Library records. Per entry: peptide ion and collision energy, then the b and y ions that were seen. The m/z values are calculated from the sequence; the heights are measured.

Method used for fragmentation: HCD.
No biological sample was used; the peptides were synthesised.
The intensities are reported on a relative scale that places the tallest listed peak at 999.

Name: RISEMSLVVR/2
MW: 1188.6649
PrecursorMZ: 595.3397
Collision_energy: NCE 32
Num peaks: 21
175.119 999 y1
270.192 30 b2
274.187 70 y2
352.673 20 b6 2+
357.224 20 b3
373.256 30 y3
409.215 30 b7 2+
458.750 50 b8 2+
486.267 160 b4
486.340 20 y4
508.284 20 b9 2+
573.372 60 y5
617.308 40 b5
704.340 80 b6
704.412 200 y6
817.424 460 b7
833.455 60 y7
916.492 480 b8
920.487 360 y8
1015.560 390 b9
1033.571 380 y9

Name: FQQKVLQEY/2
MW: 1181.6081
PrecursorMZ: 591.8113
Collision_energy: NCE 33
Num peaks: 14
182.081 999 y1
276.134 684 b2
311.124 478 y2
372.724 43 b6 2+
404.193 250 b3
439.182 54 y3
532.288 109 b4
552.266 43 y4
631.356 402 b5
744.440 228 b6
779.430 206 y6
872.499 185 b7
907.488 261 y7
1001.541 87 b8

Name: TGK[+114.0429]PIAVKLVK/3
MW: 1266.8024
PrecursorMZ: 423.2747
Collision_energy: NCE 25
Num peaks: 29
147.113 260 y1
159.076 170 b2
244.184 50 y4 2+
246.181 90 y2
249.637 20 b4 2+
293.718 140 y5 2+
306.179 40 b5 2+
329.237 130 y6 2+
341.698 50 b6 2+
359.265 190 y3
385.779 30 y7 2+
391.232 20 b7 2+
401.214 519 b3
434.305 999 y8 2+
455.279 20 b8 2+
487.360 320 y4
498.267 40 b4
511.821 130 b9 2+
555.374 569 y9 2+
561.356 120 b10 2+
583.885 370 y10 2+
586.429 350 y5
611.351 130 b5
657.466 579 y6
682.388 240 b6
770.550 90 y7
781.457 110 b7
867.603 500 y8
909.552 20 b8

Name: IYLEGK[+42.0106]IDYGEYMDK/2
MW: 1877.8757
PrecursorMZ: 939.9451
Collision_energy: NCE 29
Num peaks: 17
147.113 40 y1
262.140 170 y2
277.155 999 b2
390.239 170 b3
393.180 150 y3
519.281 50 b4
556.244 160 y4
685.286 60 y5
742.308 270 y6
746.408 110 b6
905.371 390 y7
1020.398 599 y8
1133.482 500 y9
1303.588 40 y10
1360.609 440 y11
1489.651 170 y12
1602.736 150 y13

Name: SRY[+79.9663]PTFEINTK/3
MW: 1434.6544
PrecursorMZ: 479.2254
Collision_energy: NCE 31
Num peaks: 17
147.113 290 y1
244.089 30 b3 2+
244.140 130 b2
248.160 260 y2
292.615 30 b4 2+
343.139 130 b5 2+
362.203 410 y3
376.203 100 y6 2+
416.673 20 b6 2+
475.287 719 y4
487.170 999 b3
604.330 929 y5
685.271 559 b5
751.398 460 y6
832.339 120 b6
852.446 100 y7
961.382 80 b7

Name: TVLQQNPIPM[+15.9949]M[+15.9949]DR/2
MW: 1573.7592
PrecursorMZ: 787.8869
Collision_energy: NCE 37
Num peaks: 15
175.119 320 y1
201.123 999 b2
290.146 77 y2
314.207 230 b3
437.181 90 y3
442.266 102 b4
446.207 26 y7 2+
570.325 64 b5
584.217 38 y4
681.269 833 y5
684.367 38 b6
781.420 13 b7
794.354 38 y6
891.406 487 y7
1261.566 13 y10

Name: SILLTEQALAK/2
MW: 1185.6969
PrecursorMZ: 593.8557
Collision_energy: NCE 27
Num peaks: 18
147.113 50 y1
201.123 669 b2
218.150 80 y2
314.207 549 b3
331.234 40 y3
380.714 30 y7 2+
402.271 50 y4
427.292 70 b4
437.256 40 y8 2+
493.798 110 y9 2+
528.339 20 b5
530.330 70 y5
659.372 200 y6
760.420 999 y7
856.477 20 b8
873.504 699 y8
969.562 20 b9
986.588 689 y9

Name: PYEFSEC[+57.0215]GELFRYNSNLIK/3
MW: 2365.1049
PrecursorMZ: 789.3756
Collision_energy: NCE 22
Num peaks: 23
147.113 70 y1
260.197 50 y2
261.123 430 b2
390.166 360 b3
504.285 10 y8 2+
537.234 120 b4
574.356 10 y5
577.819 30 y9 2+
624.266 30 b5
634.362 60 y10 2+
688.399 10 y6
727.394 60 y12 2+
753.309 20 b6
758.332 10 b12 2+
807.409 140 y13 2+
851.462 10 y7
871.930 130 y14 2+
915.446 470 y15 2+
988.980 639 y16 2+
997.423 50 b16 2+
1053.502 999 y17 2+
1110.507 20 b18 2+
1135.033 330 y18 2+

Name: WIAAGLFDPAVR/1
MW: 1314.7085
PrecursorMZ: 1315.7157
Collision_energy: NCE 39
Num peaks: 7
175.119 200 y1
274.187 20 y2
300.171 50 b2
345.224 10 y3
371.208 30 b3
442.277 999 y4
499.266 20 b5

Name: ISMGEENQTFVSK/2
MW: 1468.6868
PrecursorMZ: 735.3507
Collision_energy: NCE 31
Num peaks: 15
147.113 375 y1
201.123 62 b2
234.145 812 y2
332.164 281 b3
333.213 437 y3
389.185 62 b4
480.282 281 y4
518.228 31 b5
581.329 406 y5
709.388 156 y6
823.431 281 y7
889.372 62 b8
952.473 437 y8
1081.516 219 y9
1138.537 999 y10

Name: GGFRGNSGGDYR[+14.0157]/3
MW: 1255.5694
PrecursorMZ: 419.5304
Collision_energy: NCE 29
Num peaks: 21
115.050 90 b2
189.135 120 y1
234.116 40 y3 2+
262.627 40 y4 2+
291.138 10 y5 2+
295.146 10 b6 2+
334.654 40 y6 2+
338.662 30 b7 2+
352.198 999 y2
418.220 50 b4
467.225 200 y3
475.241 90 b5
498.236 40 y9 2+
524.246 340 y4
571.771 160 y10 2+
581.268 310 y5
589.284 190 b6
600.281 20 y11 2+
668.300 70 y6
676.316 40 b7
733.338 20 b8

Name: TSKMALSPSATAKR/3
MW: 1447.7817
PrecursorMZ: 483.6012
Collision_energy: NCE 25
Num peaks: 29
175.119 70 y1
189.087 70 b2
238.153 60 y4 2+
273.672 40 y5 2+
303.214 30 y2
317.182 60 b3
360.191 70 b7 2+
365.714 999 y7 2+
374.251 90 y3
408.718 60 b8 2+
409.230 320 y8 2+
448.222 90 b4
452.234 40 b9 2+
465.772 120 y9 2+
475.299 220 y4
501.291 210 y10 2+
519.260 80 b5
538.276 20 b11 2+
546.336 210 y5
566.811 500 y11 2+
630.858 210 y12 2+
632.344 120 b6
633.368 230 y6
674.374 60 y13 2+
719.376 270 b7
730.421 370 y7
817.453 80 y8
903.460 20 b9
930.537 10 y9